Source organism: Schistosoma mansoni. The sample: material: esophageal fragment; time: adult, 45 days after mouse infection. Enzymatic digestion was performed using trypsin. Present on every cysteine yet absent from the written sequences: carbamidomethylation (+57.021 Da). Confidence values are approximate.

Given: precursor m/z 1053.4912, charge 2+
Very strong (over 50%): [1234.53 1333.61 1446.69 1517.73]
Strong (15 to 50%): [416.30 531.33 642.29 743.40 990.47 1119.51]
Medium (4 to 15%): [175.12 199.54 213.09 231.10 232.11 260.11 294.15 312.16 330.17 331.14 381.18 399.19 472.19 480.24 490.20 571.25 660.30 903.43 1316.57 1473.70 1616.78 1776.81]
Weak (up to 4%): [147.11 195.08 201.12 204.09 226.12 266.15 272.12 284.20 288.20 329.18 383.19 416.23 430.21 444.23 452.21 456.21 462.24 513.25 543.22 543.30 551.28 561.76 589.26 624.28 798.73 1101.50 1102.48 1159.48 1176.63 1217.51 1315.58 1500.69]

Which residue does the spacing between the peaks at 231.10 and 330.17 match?
Spacing 99.07 -> valine (V), residue mass 99.07.

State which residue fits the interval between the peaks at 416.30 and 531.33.
The interval measures 115.03 and matches aspartate (D), residue mass 115.03.

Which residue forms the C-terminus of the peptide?
R, arginine.

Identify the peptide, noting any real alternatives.
ETVCVAIVDESCPDDKIR, 99%

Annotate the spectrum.
ion	m/z
y1	175.12
int. TV	201.12
b2-H2O	213.09
b2	231.10
int. VC-CO	232.11
int. VC	260.11
int. VAI	284.20
y2	288.20
b3-H2O	312.16
b3	330.17
int. CVA	331.14
y3	416.30
int. VCVA	430.21
int. CVAI	444.23
int. PDDK	456.21
b4-H2O	472.19
b4	490.20
y4	531.33
b5-H2O	571.25
b5	589.26
b6-H2O	642.29
b6	660.30
y6	743.40
y7	903.43
y8	990.47
y9-H2O	1101.50
y9-NH3	1102.48
y9	1119.51
y10-NH3	1217.51
y10	1234.53
y11-H2O	1315.58
y11-NH3	1316.57
y11	1333.61
y12	1446.69
y13-NH3	1500.69
y13	1517.73
y14	1616.78
y15	1776.81